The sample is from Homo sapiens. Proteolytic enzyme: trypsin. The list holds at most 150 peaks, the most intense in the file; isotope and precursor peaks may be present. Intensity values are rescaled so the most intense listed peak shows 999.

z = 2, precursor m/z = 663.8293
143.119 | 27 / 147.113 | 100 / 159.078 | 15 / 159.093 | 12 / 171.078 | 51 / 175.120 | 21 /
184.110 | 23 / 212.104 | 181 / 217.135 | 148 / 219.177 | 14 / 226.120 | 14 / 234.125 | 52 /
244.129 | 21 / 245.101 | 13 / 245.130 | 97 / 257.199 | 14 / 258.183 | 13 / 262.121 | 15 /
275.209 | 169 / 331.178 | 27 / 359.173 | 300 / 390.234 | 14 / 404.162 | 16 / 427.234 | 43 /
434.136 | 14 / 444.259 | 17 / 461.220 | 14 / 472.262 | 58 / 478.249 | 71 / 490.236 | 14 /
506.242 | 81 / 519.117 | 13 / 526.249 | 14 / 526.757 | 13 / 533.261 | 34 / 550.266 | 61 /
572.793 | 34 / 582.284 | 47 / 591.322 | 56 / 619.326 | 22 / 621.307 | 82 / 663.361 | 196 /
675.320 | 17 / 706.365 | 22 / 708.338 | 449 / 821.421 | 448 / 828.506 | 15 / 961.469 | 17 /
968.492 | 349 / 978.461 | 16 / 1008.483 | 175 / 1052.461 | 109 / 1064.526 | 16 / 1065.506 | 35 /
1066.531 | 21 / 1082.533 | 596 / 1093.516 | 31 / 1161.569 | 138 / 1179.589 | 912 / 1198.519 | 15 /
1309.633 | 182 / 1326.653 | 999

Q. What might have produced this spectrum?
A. FPNFLSAC[Carbamidomethyl]DKK (high, 99%)

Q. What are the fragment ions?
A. [(1326.65, "precursor"), (1179.59, "y10"), (1082.53, "y9"), (708.34, "y6"), (821.42, "y7"), (968.49, "y8"), (359.17, "b3"), (212.10, "int. PN"), (275.21, "y2"), (217.14, "a2"), (1161.57, "y10-H2O"), (1052.46, "b9"), (147.11, "y1"), (245.13, "b2"), (621.31, "y5"), (506.24, "b4"), (478.25, "a4"), (550.27, "y4"), (234.13, "int. NF-CO"), (1065.51, "y9-NH3"), (533.26, "y9-NH3^2+"), (331.18, "a3"), (184.11, "int. PN-CO"), (619.33, "b5"), (706.37, "b6"), (244.13, "int. DK"), (404.16, "int. C[Carbamidomethyl]DK"), (1064.53, "y9-H2O"), (159.08, "int. SA"), (262.12, "int. NF"), (434.14, "int. SAC[Carbamidomethyl]D"), (390.23, "y3"), (257.20, "y2-H2O"), (258.18, "y2-NH3")]

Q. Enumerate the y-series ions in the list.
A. y1, y2, y3, y4, y5, y6, y7, y8, y9 and y10.

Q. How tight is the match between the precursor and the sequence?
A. The theoretical value, m/z 663.8292, yields a relative error of +0.2 ppm.

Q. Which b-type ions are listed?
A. b2, b3, b4, b5, b6 and b9.

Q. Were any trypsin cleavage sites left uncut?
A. It contains 1, located after K10.